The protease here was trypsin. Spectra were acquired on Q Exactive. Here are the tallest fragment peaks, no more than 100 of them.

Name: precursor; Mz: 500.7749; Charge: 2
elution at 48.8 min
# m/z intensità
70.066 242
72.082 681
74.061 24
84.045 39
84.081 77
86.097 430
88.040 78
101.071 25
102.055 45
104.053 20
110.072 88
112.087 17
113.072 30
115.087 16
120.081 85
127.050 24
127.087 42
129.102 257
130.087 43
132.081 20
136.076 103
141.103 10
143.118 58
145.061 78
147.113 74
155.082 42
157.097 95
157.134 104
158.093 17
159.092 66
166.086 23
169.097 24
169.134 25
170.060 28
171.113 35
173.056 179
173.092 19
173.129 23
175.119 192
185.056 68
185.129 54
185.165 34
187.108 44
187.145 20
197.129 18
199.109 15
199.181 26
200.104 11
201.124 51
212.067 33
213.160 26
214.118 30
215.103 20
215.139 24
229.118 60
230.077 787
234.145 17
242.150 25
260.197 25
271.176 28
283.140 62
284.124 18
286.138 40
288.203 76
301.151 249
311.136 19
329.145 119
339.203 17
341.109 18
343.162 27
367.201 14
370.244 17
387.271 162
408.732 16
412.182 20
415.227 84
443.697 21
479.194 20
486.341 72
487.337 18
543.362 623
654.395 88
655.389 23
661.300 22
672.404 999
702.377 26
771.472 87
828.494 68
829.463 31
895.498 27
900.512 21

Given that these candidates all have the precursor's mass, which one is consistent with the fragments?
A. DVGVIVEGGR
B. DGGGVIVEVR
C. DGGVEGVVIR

Answer: C, DGGVEGVVIR.

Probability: 0.99
Peak labels: immonium V at 72.082; immonium E-18 at 84.045; immonium L/I at 86.097; a1 at 88.040; immonium E at 102.055; immonium R-17 at 112.087; int. GV-28 at 129.102; a2 at 145.061; int. GV at 157.097; y1-17 at 158.093; b2 at 173.056; y1 at 175.119; int. VI-28 at 185.165; int. VE-28 at 201.124; b3-18 at 212.067; int. VI at 213.160; int. GGV at 214.118; int. VE at 229.118; b3 at 230.077; y2-17 at 271.176; int. GVE at 286.138; y2 at 288.203; a4 at 301.151; b4-18 at 311.136; b4 at 329.145; int. GGVE at 343.162; y3-17 at 370.244; y3 at 387.271; y4 at 486.341; y5 at 543.362; y6-18 at 654.395; y6 at 672.404; y7 at 771.472; y8 at 828.494